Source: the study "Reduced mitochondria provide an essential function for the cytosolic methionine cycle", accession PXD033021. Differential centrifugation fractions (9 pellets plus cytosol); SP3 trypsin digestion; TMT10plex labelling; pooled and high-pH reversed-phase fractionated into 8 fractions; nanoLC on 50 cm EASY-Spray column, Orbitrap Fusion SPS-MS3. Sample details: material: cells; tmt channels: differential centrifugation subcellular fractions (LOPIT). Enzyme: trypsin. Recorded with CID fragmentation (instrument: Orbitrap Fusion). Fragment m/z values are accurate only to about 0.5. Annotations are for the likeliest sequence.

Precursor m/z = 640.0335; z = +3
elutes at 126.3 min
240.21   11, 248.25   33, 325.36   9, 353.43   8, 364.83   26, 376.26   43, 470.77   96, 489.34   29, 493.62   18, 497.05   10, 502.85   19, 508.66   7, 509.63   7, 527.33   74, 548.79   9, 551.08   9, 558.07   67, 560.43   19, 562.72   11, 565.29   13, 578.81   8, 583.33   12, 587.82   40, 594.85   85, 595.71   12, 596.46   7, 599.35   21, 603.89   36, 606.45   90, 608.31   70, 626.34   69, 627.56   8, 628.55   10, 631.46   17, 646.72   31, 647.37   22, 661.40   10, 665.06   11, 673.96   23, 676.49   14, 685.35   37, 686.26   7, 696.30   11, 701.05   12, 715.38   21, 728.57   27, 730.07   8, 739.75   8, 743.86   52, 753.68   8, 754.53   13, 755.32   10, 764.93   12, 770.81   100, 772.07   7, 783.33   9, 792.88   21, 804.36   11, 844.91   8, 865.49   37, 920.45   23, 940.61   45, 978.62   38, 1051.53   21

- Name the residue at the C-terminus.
  K, lysine.

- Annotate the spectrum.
  y1 (376.26), y2 (489.34), y3 (560.43), y4 (631.46), y5 (728.57), y5(2+) (364.83), y7 (940.61), y11(2+) (646.72), y15(2+) (844.91), b6 (626.34), b9 (865.49), b10 (978.62), b15(2+) (715.38), b16(2+) (772.07), b6-H2O (608.31), b5 or y8(2+) (527.33)

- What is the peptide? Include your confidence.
  NDPISVPAALPDPAAIK[TMT6plex]
Confidence: near certain, 99%
Could also be: none

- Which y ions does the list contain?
  y1, y2, y3, y4, y5, y7, y11 and y15.

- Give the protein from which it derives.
  AB-hydrolase YheT (PAPYR_4699, A0ABQ8UM90), residues 337 to 353.